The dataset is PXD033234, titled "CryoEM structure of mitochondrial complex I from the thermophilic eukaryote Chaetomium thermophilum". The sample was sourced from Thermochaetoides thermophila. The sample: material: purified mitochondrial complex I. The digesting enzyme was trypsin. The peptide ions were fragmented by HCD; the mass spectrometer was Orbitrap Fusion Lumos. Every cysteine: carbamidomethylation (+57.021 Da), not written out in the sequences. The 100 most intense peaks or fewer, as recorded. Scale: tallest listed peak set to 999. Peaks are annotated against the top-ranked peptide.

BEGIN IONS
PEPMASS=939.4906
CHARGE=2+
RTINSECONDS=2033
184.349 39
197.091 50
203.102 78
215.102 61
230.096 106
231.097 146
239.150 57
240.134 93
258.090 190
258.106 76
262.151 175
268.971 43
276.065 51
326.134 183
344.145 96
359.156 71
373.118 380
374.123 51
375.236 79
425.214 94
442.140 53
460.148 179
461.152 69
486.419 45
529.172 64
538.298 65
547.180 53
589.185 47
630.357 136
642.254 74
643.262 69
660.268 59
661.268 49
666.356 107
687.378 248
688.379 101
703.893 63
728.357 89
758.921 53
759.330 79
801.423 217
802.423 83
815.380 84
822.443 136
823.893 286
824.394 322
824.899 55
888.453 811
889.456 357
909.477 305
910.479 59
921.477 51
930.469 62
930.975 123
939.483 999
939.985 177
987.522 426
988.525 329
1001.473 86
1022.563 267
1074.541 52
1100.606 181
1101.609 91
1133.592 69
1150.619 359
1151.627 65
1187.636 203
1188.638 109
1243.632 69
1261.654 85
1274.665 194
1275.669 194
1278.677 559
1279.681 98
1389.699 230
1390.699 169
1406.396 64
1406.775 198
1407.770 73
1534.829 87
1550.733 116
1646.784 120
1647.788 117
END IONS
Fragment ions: y2 262.15 | y3 425.21 | y4 538.30 | y5 666.36 | y7 822.44 | y8 909.48 | y9 1022.56 | y10 1150.62 | y11 1278.68 | y12 1406.78 | y12++ 703.89 | y13 1534.83 | b2 215.10 | b3 344.15 | b6 728.36 | y10-NH3 1133.59 | y11-NH3 1261.65 | y13-H2O++ 758.92 | b2-H2O 197.09 | b3-H2O 326.13 | precursor-NH3++ 930.98 | precursor++ 939.48 | int. TEQ 359.16 | y8 13C 910.48 | precursor++ 13C 939.99 | y10 13C 1151.63 | y11 13C 1279.68 | y12 13C 1407.77
Interpretation: (+42.01)-ATEQKQQLSGVQLYSR (high)
Monoisotopic mass: 1876.9643 Da; Share of listed intensity explained: 38%; Bond coverage: 12 of 15; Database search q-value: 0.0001; Order not fixed by the main ion series: A1-T2, G10-V11, S15-R16